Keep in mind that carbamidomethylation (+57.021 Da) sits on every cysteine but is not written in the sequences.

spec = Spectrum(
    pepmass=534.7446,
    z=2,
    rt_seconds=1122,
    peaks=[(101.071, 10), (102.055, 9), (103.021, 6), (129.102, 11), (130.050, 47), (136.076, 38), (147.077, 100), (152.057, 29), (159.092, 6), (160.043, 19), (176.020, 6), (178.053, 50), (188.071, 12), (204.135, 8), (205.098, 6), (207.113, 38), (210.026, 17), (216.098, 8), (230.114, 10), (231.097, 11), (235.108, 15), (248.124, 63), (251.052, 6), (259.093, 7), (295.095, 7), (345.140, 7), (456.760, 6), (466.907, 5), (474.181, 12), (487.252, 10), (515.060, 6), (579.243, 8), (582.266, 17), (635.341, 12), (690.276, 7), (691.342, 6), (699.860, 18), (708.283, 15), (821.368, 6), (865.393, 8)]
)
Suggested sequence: AYSQEEITQ - confident
PTMs: none
Chemical formula: C45H69N11O19
Calculated mass: 1067.4771 Da
Error: -2.3 ppm
Share of listed intensity explained: 60%
Source protein: Retinoic acid-induced protein 3 (GPRC5A, Q8NFJ5)
Organism: Homo sapiens
Peptide ends: one end was not made by the enzyme
Order not shown by the fragments: A1-Y2, S3-E5
Explained peaks: 101.071: imm Q | 102.055: imm E | 130.050: y1-NH3 | 136.076: imm Y | 147.077: y1 | 207.113: a2 | 216.098: internal-SQ | 230.114: y2-H2O | 231.097: y2-NH3 | 235.108: b2 | 248.124: y2 | 259.093: internal-EE | 345.140: internal-SQE | 474.181: internal-SQEE | 579.243: b5 | 690.276: b6-H2O | 708.283: b6 | 821.368: b7

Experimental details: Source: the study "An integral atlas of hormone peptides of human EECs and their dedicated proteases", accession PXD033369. The sample originates from Homo sapiens. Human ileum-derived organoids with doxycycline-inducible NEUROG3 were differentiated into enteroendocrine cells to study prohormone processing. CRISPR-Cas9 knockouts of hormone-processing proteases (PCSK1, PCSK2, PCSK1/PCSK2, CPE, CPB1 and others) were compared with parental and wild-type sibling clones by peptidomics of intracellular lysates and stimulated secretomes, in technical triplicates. Conditions of this sample: genotype: PCSK1 and PCSK2 double knockout. Enzyme: trypsin. The mass spectrometer used for acquisition was Orbitrap Exploris 480.